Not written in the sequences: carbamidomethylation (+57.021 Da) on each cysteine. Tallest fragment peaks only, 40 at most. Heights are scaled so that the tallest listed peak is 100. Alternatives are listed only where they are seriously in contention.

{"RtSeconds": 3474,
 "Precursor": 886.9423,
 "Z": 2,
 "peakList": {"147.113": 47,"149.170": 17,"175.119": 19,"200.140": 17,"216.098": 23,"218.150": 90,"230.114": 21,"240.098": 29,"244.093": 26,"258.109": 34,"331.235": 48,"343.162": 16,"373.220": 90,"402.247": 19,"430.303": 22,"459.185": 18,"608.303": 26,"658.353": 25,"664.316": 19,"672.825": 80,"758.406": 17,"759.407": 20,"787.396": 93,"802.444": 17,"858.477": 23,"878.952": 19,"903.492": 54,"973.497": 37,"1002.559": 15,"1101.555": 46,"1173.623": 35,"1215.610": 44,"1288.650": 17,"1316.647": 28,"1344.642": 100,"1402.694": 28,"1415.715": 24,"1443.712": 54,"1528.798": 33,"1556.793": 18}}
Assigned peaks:
  175.119 y1
  230.114 a2
  240.098 b2-H2O
  258.109 b2
  343.162 int. IND
  373.220 y3
  802.444 y7
  903.492 y8
  1002.559 y9
  1173.623 y11
  1288.650 y12
  1402.694 y13
Top hit: QEINDGNVTTNTIPTR (99%)
Calculated mass: 1771.8701 Da
Cleavages seen: 9 of 15
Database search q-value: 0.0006
Species: Fusobacterium nucleatum
Cleavage: one end was not made by the enzyme
Order taken from the database: Q1-E2, G6-N7, T10-I13, P14-T15

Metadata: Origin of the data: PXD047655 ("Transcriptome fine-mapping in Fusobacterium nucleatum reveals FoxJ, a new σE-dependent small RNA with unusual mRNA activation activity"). The biological source of the sample is Fusobacterium nucleatum subsp. nucleatum ATCC 23726. Recorded for this sample: strain: ATCC 23726; material: cells; genome: NZ_CP028109.1. The digest was prepared with trypsin. Fragmentation by HCD; spectra measured on Orbitrap Fusion.